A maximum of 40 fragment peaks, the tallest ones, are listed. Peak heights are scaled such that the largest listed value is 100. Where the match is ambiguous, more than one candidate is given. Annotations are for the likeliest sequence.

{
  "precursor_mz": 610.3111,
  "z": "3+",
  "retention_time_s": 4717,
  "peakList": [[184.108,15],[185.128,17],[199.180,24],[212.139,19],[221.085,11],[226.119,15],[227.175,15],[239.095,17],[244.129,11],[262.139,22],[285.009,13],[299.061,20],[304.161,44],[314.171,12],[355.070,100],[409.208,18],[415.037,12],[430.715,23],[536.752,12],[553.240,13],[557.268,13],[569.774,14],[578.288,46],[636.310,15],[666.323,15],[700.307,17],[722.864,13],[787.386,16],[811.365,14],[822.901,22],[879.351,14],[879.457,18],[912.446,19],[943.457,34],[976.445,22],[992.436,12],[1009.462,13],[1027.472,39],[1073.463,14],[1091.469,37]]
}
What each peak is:
  304.161 y2+
  430.715 y7++
  536.752 y9++
  666.323 y11++
  722.864 y12++
  787.386 y13++
  822.901 y14++
  185.128 b2+
  314.171 IAE internal
Best hit: AIAELMKPDSRPTDER
Certainty: 99%
Modifications: none
Error: -1.9 ppm
Cleavages seen: 7 of 15
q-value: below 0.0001
Taxon: Chlorobaculum tepidum
Neutral mass: 1827.911 Da
Probable co-eluting peptide: KDGYSM(ox)IFDK [z=2] - b2+ 244.129, y2+ 262.139, y3+ 409.208, b7+ 811.365, y8+ 976.445, b9+ 1073.463, y9+ 1091.469

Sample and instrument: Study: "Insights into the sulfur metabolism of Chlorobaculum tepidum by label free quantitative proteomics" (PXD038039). The specimen is from Chlorobaculum tepidum TLS. Experimental condition: material: whole cell lysate; time: 40 hours post incubation. Digested with trypsin. Fragmentation method: HCD.